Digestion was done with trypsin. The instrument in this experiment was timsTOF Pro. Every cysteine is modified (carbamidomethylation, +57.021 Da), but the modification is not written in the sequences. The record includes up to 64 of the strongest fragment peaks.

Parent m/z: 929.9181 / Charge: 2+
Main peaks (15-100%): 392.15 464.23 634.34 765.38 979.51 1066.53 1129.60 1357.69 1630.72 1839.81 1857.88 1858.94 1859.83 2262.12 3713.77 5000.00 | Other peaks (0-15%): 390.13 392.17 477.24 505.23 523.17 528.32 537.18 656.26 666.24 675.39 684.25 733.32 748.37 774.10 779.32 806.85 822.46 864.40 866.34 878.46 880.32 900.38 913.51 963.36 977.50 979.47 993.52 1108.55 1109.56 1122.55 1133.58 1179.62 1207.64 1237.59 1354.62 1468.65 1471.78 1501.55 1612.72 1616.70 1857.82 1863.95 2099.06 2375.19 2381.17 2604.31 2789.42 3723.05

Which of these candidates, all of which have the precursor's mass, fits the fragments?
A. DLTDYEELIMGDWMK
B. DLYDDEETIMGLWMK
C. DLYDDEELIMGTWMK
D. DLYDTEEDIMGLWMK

(B)

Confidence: 99%
Labelled peaks:
mz,ion
765.38,y_6
634.34,y_5
979.51,y_8
464.23,y_3
1630.72,y_13
878.46,y_7
1612.72,y_13-H2O
1237.59,y_10
880.32,b_7
523.17,internal-YDDE
806.85,y_13-H2O^2
963.36,b_8-H2O
1108.55,y_9